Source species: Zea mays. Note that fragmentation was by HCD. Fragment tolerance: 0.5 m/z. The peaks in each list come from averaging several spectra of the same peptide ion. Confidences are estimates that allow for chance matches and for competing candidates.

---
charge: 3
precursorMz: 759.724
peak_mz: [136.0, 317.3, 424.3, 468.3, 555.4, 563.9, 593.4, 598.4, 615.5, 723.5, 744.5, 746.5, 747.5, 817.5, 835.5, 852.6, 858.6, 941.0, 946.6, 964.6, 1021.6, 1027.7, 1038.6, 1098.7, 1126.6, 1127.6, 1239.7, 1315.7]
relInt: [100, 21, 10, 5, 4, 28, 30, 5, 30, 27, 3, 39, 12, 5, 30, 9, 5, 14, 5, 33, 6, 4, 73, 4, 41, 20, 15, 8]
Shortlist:
* HVQEVELQYLYEMLGQGLK - 90%
Formula: C103H161N25O31S; Monoisotopic mass: 2276.1511 Da; Matched intensity: 62%; Order taken from the database: H1-V5, E6-L7, Q8-Y9, Y11-E12, L14-Q16, G17-K19
Explained peaks: 317.3 = y3, 615.5 = y6, 746.5 = y7, 1038.6 = y9, 593.4 = b5, 835.5 = b7, 1126.6 = b9, 563.9 = b9++, 1239.7 = b10, 598.4 = y6-NH3, 858.6 = y8-NH3, 817.5 = b7-H2O, 946.6 = b8-NH3, 1098.7 = a9, 747.5 = y7 iso1, 1127.6 = b9 iso1